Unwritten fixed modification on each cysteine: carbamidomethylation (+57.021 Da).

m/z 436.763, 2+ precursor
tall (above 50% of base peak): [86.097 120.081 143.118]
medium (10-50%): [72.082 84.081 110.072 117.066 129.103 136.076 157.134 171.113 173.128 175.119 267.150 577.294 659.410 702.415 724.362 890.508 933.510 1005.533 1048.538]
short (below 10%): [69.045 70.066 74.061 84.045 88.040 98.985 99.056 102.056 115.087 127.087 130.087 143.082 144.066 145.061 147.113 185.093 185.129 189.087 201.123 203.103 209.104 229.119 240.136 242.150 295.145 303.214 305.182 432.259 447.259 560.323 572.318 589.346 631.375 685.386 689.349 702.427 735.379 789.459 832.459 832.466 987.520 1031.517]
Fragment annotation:
147.113,y1
447.259,y3
631.375,y5
702.415,y6
171.113,b2
242.150,b3
129.103,y1-H2O
130.087,y1-NH3
685.386,y6-NH3
143.118,a2
72.082,immonium V
84.045,immonium E-H2O
84.081,immonium K-NH3
86.097,immonium L/I
102.056,immonium E
Best hit: AVAALK(carb)EK, probability 40%
Precursor neutral mass: 871.511 Da

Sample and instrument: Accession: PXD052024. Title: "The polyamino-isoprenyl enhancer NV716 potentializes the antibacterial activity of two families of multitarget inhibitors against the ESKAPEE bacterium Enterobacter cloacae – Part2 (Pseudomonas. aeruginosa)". In terms of species, the sample is from Pseudomonas aeruginosa BWHPSA046. Lysate (1 mg/mL) incubated with CyC32yne 200 µM or DMSO overnight; click reaction with desthiobiotin-PEG3-azide; acetone precipitation; streptavidin enrichment; in-gel trypsin digestion; nanoLC-MS/MS on Q Exactive Plus (HCD). Sample conditions: strain: PAO1; material: total cell lysate; extract: streptavidin enrichment of desthiobiotin-clicked proteins. The proteins had been digested by trypsin. Note that the instrument was Q Exactive Plus. Where isotope peaks gave a fragment's charge, it was converted to its singly charged m/z.